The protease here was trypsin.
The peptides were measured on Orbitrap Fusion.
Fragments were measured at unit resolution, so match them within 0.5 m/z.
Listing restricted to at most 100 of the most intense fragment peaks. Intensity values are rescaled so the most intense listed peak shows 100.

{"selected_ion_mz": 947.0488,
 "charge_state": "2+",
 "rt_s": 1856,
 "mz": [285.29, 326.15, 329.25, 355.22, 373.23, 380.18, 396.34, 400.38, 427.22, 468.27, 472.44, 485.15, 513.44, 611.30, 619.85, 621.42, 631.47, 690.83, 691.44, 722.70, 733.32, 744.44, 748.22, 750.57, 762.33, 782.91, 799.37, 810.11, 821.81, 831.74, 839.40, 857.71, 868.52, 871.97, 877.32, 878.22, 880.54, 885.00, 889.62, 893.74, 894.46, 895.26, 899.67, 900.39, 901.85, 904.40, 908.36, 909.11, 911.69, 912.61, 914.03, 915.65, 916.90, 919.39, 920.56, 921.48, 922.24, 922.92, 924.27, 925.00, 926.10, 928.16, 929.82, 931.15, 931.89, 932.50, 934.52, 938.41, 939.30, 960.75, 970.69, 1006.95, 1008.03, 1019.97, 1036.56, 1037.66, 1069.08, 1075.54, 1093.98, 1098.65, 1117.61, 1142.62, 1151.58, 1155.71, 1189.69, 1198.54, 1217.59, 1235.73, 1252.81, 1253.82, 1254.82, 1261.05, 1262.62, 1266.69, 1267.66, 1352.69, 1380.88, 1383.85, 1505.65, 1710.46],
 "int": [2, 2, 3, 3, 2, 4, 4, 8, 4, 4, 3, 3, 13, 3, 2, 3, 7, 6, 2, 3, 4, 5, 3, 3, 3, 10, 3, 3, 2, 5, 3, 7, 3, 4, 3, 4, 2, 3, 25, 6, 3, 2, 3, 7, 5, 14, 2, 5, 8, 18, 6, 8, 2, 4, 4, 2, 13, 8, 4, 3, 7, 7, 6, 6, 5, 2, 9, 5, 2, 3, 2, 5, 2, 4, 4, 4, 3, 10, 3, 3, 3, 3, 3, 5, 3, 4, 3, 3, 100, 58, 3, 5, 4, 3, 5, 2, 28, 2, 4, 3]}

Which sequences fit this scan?
  DAAAALKPGQILLLQNTR [99%]

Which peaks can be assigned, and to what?
329.25  b4
400.38  b5
513.44  b6
631.47  y5
744.44  y6
782.91  y14^2
857.71  y7
889.62  y17^2
970.69  y8
1036.56  b11
1098.65  y9
1155.71  y10
1252.81  y11
1253.82  y11 iso1
1380.88  y12